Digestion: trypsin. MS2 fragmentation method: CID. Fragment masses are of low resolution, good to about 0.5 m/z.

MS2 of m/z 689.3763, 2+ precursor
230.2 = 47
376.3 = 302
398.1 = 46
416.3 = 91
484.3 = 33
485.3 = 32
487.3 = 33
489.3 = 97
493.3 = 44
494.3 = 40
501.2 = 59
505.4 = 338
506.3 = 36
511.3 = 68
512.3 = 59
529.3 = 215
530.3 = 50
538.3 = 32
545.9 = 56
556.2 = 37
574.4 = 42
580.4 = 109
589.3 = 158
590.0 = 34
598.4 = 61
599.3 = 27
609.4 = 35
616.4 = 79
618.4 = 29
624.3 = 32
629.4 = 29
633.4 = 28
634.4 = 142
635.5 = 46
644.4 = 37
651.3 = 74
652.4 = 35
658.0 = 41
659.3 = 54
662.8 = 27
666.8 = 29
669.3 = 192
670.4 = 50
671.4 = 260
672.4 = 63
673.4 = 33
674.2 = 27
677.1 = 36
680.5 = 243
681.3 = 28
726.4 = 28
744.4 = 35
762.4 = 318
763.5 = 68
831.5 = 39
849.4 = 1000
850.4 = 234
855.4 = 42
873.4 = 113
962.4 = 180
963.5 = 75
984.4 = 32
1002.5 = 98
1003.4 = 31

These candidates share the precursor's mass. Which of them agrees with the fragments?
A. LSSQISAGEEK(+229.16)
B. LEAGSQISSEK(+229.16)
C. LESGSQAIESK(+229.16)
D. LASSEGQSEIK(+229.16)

It's A: LSSQISAGEEK(+229.16). Tally of matched b and y ions: 14 for A, 4 for B, 3 for C and 5 for D.

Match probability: 99%
Explained peaks:
y1+	376.3
b4-H2O+	398.1
b4+	416.3
y2-H2O+	487.3
y2+	505.4
y2+ 13C	506.3
b5-H2O+	511.3
b5+	529.3
b5+ 13C	530.3
y9-H2O++	580.4
y9++	589.3
b6-H2O+	598.4
y3+	634.4
y3+ 13C	635.5
b7-H2O+	669.3
parent-H2O++	680.5
b8-H2O+	726.4
b8+	744.4
y5+	762.4
y5+ 13C	763.5
y6-H2O+	831.5
y6+	849.4
y6+ 13C	850.4
b9-H2O+	855.4
b9+	873.4
y7+	962.4
y7+ 13C	963.5
b10-H2O+	984.4
b10+	1002.5
b10+ 13C	1003.4